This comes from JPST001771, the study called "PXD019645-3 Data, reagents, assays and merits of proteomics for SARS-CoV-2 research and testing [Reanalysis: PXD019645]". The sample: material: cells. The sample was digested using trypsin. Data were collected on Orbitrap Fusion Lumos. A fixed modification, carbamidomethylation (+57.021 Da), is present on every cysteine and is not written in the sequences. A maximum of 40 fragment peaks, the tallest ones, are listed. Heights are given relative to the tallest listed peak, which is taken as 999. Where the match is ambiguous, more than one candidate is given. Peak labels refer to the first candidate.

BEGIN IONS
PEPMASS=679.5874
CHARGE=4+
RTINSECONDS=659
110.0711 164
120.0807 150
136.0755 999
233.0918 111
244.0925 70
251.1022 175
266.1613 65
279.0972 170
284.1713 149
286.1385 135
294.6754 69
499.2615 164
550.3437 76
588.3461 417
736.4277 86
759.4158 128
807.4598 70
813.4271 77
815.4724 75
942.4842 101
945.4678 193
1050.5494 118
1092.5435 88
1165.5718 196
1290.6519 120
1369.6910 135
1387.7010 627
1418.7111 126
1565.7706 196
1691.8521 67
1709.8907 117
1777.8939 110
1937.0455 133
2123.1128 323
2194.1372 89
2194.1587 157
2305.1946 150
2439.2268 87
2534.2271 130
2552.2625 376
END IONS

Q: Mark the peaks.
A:
H immonium	110.07
F immonium	120.08
Y immonium	136.08
internal DQ	244.09
a2	251.10
y2-H2O	266.16
b2	279.10
y2	284.17
y4	499.26
y6	759.42
y8	945.47
y9	1092.54
y11	1290.65
y12-H2O	1369.69
y12	1387.70
y15	1709.89
y17	1937.05
y18	2123.11
y19	2194.16
y20-NH3	2305.19
y22-H2O	2534.23
y22	2552.26

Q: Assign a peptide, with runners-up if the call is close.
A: YDDQAWARPPKPPTFGEFLSQHK, probability 99%